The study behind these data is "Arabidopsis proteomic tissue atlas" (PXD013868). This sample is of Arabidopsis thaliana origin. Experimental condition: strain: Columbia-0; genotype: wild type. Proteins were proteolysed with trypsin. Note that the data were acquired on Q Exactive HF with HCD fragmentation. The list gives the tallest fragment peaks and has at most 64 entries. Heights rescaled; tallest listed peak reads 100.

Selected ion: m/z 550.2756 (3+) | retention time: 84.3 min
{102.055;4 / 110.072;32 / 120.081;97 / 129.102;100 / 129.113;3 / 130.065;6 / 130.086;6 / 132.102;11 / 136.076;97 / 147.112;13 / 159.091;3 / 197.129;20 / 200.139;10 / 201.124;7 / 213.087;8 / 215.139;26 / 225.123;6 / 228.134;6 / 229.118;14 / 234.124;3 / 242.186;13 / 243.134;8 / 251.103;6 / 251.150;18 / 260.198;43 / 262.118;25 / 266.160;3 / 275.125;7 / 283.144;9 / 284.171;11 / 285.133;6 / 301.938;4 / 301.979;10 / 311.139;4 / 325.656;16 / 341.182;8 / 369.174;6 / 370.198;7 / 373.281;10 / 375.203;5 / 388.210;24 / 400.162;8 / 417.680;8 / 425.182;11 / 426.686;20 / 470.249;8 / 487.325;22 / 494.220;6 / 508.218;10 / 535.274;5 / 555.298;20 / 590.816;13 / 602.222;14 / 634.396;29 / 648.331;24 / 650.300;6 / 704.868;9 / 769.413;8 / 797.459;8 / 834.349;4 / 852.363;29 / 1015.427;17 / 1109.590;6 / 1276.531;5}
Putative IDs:
* LHHFDSDYFNIKI: 0.99
Modifications: none
Calculated monoisotopic mass: 1647.8045 Da
Matched intensity: 63%
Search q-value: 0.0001
Protein: Eukaryotic translation initiation factor 3 subunit I (TIF3I1, Q38884)
Location: 316-328
Taxon: Arabidopsis thaliana
Neutral mass: 1647.805 Da
Interpreted peaks: 132.10: y1; 260.20: y2; 373.28: y3; 487.33: y4; 634.40: y5; 797.46: y6; 251.15: b2; 388.21: b3; 535.27: b4; 650.30: b5; 325.66: b5++; 369.17: b6++; 852.36: b7; 426.69: b7++; 1015.43: b8; 508.22: b8++; 1276.53: b10; 242.19: y2-H2O; 370.20: b3-H2O; 834.35: b7-H2O; 417.68: b7-H2O++; 200.14: NI-CO internal; 228.13: NI internal; 234.12: FN-CO internal; 262.12: FN internal; 275.13: HH internal; 283.14: YF-CO internal; 285.13: HF internal; 311.14: YF internal; 375.20: FNI internal; 400.16: HFD internal; 425.18: YFN internal; 110.07: imm H; 120.08: imm F; 136.08: imm Y